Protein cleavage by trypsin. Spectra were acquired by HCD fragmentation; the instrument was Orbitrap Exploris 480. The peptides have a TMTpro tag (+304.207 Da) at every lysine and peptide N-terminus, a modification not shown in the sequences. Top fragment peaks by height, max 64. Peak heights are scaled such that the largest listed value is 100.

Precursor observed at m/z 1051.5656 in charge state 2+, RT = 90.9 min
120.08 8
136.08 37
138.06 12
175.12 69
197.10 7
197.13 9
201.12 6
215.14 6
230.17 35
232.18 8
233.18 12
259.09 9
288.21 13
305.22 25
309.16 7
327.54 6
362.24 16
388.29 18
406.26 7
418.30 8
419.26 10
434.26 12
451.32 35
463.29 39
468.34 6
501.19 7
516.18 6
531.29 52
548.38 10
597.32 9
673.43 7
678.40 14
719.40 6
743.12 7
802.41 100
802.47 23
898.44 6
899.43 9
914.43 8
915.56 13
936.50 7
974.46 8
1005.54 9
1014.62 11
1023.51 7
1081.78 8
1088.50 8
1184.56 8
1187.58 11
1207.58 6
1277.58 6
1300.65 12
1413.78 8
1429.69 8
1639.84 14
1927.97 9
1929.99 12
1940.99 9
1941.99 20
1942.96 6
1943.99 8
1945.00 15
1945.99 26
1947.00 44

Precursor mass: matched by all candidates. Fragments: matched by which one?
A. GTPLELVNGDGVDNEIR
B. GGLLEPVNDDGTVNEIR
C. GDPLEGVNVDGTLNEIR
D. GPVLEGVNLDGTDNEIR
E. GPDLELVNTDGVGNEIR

A
Totals of matched b and y ions: 16 for A, 6 for B, 6 for C, 5 for D and 5 for E.

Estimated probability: 99%
Fragment annotation:
175.12  y1
288.21  y2
305.22  whole tag
362.24  b1
463.29  b2
531.29  y4
673.43  b4
802.41  y7
802.47  b5
899.43  y8-18
915.56  b6
974.46  y9
1014.62  b7
1088.50  y10
1187.58  y11
1300.65  y12
1429.69  y13
1639.84  y15